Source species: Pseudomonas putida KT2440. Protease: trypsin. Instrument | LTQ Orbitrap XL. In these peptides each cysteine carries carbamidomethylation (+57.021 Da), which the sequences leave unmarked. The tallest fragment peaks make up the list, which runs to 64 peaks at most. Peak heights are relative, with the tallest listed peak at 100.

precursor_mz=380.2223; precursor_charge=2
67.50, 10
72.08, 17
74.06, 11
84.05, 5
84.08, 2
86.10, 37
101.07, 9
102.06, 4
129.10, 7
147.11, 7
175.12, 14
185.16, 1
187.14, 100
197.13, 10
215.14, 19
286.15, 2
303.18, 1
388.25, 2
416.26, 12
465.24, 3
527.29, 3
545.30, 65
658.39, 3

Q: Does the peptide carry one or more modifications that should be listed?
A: No, none.

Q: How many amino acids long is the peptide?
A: 7 residues long.

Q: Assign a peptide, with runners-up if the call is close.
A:
  TLEIAGR - 0.99

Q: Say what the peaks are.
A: 74.06 -> a1; 84.05 -> imm. E-H2O; 86.10 -> imm. L/I; 102.06 -> imm. E; 175.12 -> y1; 187.14 -> a2; 197.13 -> b2-H2O; 215.14 -> b2; 286.15 -> y3-NH3; 303.18 -> y3; 416.26 -> y4; 527.29 -> y5-H2O; 545.30 -> y5; 658.39 -> y6